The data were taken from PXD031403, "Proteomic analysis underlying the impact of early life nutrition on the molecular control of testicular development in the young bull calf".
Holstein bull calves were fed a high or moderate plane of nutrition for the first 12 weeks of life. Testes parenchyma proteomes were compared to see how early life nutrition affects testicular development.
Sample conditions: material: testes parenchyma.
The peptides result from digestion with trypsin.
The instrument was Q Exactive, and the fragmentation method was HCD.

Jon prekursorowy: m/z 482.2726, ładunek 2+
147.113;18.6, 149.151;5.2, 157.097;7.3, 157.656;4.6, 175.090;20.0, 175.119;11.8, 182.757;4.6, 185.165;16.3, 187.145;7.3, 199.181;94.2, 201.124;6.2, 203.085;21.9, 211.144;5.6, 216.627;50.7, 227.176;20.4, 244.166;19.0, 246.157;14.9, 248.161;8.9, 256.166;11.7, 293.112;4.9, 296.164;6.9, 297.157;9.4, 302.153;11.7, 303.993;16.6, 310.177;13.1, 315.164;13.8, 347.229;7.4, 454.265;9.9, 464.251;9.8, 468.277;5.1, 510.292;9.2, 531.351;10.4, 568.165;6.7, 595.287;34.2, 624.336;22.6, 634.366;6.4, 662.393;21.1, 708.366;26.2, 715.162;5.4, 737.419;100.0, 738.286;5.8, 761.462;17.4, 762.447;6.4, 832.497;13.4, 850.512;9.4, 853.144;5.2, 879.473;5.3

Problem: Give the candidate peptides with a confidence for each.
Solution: MAVMALVTK (0.99)

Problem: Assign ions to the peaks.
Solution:
m/z 147.11: y1
m/z 175.09: a2
m/z 203.09: b2
m/z 248.16: y2
m/z 302.15: b3
m/z 347.23: y3
m/z 531.35: y5
m/z 662.39: y6
m/z 761.46: y7
m/z 832.50: y8

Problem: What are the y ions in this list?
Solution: y1, y2, y3, y5, y6, y7 and y8.

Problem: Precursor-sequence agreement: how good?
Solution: The deviation from the calculated m/z of 482.2719 is +1.4 ppm.

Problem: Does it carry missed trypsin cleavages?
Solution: Missed cleavages: none.